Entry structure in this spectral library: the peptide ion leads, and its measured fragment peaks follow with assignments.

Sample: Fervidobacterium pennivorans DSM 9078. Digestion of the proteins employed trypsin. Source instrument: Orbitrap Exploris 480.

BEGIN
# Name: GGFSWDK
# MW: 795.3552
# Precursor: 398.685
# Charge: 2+
[120.081,100] [imm F]; [124.039,4];
[129.102,35] [y_1-H2O]; [130.066,3];
[130.086,9] [y_1-NH3]; [136.076,10];
[141.066,2]; [147.113,15] [y_1];
[157.133,9]; [159.092,7] [imm W];
[173.128,2]; [177.102,13] [internal GF-CO];
[185.129,4]; [186.124,10];
[199.180,7]; [205.098,4] [internal GF];
[207.113,4] [internal FS-CO]; [226.119,4];
[226.539,6]; [226.570,4];
[235.108,4] [internal FS]; [244.130,2] [y_2-H2O];
[246.124,5] [internal SW-CO]; [262.141,20] [y_2];
[274.119,4] [internal SW]; [275.208,2];
[341.664,2] [y_5^2]; [356.224,2];
[380.145,3]; [389.146,4] [internal SWD];
[448.217,11] [y_3]; [535.251,36] [y_4];
[545.239,2]; [570.249,4];
[614.389,3]; [681.282,4];
[682.313,6] [y_5]; [698.307,8];
[711.440,16]; [767.434,6]
END
Chance of being right: 99%

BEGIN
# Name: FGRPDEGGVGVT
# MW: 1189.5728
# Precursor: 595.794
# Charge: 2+
[120.065,23] [y_1]; [120.081,14] [imm F];
[129.102,40] [internal GV-CO]; [136.076,14];
[157.097,14] [internal GV]; [175.119,5];
[201.124,5] [y_2-H2O]; [214.119,6] [internal GGV];
[219.133,5] [y_2]; [226.119,16];
[226.539,23]; [226.571,12];
[258.091,4]; [258.145,8] [y_3-H2O];
[272.172,12]; [283.144,5];
[339.204,5]; [357.066,6];
[408.685,5] [b_8^2]; [444.221,16];
[458.724,4]; [472.734,5];
[477.723,5] [b_10-H2O^2]; [486.727,5] [b_10^2];
[487.235,6]; [531.271,6];
[573.282,8] [b_5]; [630.345,11];
[759.334,5] [b_7]; [768.370,4];
[816.360,40] [b_8]; [851.465,6];
[870.411,4]; [873.383,7];
[887.437,27] [a_9]; [915.436,18] [b_9];
[944.463,10] [a_10]; [972.453,100] [b_10];
[1043.530,11] [y_11]; [1071.520,7] [b_11]
END
Chance of being right: 99%

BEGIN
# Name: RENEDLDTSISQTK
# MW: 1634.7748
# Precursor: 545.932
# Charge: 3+
[129.102,41] [y_1-H2O]; [130.086,12] [y_1-NH3];
[136.076,10]; [147.113,40] [y_1];
[171.076,15] [internal TS-H2O]; [171.149,17];
[173.128,8] [internal SI-CO]; [175.118,8];
[189.087,13] [internal TS]; [199.071,12] [internal DT-H2O];
[201.123,14] [internal SI]; [216.097,12] [internal SQ];
[217.081,7] [internal DT]; [226.557,74];
[229.117,12] [internal DL]; [248.160,14] [y_2];
[260.195,8]; [286.142,12];
[445.238,7] [y_4-H2O]; [463.253,34] [y_4];
[464.249,8]; [527.246,7];
[529.241,14] [b_4]; [576.335,18] [y_5];
[585.340,6]; [627.241,6] [b_5-NH3];
[644.262,100] [b_5]; [663.364,30] [y_6];
[714.376,16]; [757.346,18] [b_6];
[758.365,6]; [764.420,10] [y_7];
[845.412,20]; [861.443,8] [y_8-H2O];
[872.365,39] [b_7]; [873.381,15];
[879.447,10] [y_8]; [916.494,10];
[945.490,6]; [955.423,8] [b_8-H2O]
END
Chance of being right: 99%

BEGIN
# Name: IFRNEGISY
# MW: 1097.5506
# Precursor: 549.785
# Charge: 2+
[120.081,100] [imm F]; [129.103,53];
[130.050,15]; [130.087,8];
[136.076,31] [imm Y]; [143.118,9];
[147.077,26]; [147.113,12];
[165.055,13]; [175.120,12];
[182.082,43] [y_1]; [199.181,7];
[201.124,9] [internal IS]; [215.140,16];
[223.108,12]; [233.165,53] [a_2];
[243.134,21]; [261.158,24] [b_2];
[269.114,36] [y_2]; [300.173,9];
[322.186,40]; [376.185,9];
[429.234,16]; [442.246,8];
[489.269,7]; [525.290,7];
[541.295,7]; [626.332,6];
[643.350,11]; [660.349,6] [b_5];
[707.341,10]; [717.370,33] [b_6];
[772.385,17]; [802.459,43] [a_7];
[830.454,22] [b_7]; [836.383,16];
[840.417,21]; [889.489,7] [a_8];
[917.487,9] [b_8]; [985.478,6] [y_8]
END
Chance of being right: 99%